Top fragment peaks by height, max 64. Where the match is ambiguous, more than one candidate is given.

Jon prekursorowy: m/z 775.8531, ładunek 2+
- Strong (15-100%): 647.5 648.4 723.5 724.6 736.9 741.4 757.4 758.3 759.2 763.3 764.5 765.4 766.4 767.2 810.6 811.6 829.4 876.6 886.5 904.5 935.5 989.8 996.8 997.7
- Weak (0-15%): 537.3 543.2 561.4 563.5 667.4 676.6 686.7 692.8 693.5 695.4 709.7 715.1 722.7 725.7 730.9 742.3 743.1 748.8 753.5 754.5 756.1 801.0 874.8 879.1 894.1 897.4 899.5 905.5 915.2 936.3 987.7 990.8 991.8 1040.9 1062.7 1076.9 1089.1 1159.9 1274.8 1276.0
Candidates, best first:
1) EFDYWYPFDLR | confident, 99%
Mods: none
Calculated mass: 1549.6878 Da
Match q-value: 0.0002
Order taken from the database: E1-F2, D3-Y4, P7-R11
Matched peaks: 647.5 [y5] | 810.6 [y6] | 996.8 [y7] | 1274.8 [y9] | 741.4 [b5] | 904.5 [b6] | 537.3 [b4-18] | 723.5 [b5-18] | 886.5 [b6-18] | 766.4 [prec-18^2+] | 648.4 [y5 isotope] | 724.6 [b5-18 isotope] | 742.3 [b5 isotope] | 811.6 [y6 isotope] | 905.5 [b6 isotope] | 997.7 [y7 isotope]

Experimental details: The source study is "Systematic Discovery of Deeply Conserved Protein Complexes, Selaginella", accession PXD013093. Sample: Selaginella moellendorffii. Sample details: run type: fraction series; material: green tissue; extract: native protein extract, size exclusion chromatography; fraction: SEC fraction 20. Enzyme: trypsin. Note that the instrument was Orbitrap Fusion Lumos. Low-resolution MS/MS; allow 0.5 m/z on fragment masses.